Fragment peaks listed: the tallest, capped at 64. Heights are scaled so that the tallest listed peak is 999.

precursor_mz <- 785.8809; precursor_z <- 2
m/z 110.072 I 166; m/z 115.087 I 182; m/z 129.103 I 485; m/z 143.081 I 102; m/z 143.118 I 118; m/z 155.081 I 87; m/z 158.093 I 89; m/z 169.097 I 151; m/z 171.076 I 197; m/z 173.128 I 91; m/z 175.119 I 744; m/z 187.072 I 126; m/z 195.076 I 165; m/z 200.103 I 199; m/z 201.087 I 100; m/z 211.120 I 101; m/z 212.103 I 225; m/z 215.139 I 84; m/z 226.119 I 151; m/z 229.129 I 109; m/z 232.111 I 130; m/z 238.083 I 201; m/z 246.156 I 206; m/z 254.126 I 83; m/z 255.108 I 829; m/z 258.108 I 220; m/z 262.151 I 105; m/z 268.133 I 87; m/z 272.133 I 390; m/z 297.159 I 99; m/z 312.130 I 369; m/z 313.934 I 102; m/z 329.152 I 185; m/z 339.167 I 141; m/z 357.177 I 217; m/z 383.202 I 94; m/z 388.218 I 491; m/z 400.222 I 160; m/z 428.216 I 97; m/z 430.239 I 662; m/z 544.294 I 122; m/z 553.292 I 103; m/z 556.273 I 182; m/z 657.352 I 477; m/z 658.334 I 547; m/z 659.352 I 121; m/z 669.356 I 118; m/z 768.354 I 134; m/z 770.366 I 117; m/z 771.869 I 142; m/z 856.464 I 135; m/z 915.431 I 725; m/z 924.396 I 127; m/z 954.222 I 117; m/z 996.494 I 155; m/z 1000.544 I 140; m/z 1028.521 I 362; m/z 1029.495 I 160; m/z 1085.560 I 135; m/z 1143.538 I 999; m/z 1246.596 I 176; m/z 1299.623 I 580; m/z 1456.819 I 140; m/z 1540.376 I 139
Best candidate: NR[+0.9840]GVDLQENNPASR (likely); alternatively N[+0.9840]RGVDLQENNPASR (long shot)
Too few site-determining ions to place the modification firmly.
Explained peaks for the first candidate: 158.093 -> y1-17, 169.097 -> int(PA), 175.119 -> y1, 212.103 -> int(NP), 254.126 -> b2-18, 255.108 -> b2-17, 258.108 -> int(QE), 262.151 -> y2, 272.133 -> b2, 312.130 -> b3-17, 329.152 -> b3, 357.177 -> int(DLQ), 430.239 -> y4, 544.294 -> y5, 658.334 -> y6, 915.431 -> y8, 1028.521 -> y9, 1143.538 -> y10, 1299.623 -> y12

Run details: Sample: Homo sapiens. The sample: material: colon mucosa biopsy (sigmoid); clinical group: healthy control; method: nanoLC C18, Q Exactive Plus, positive DDA, label-free. Enzymatic digestion was performed using trypsin. Peptide fragmentation: HCD.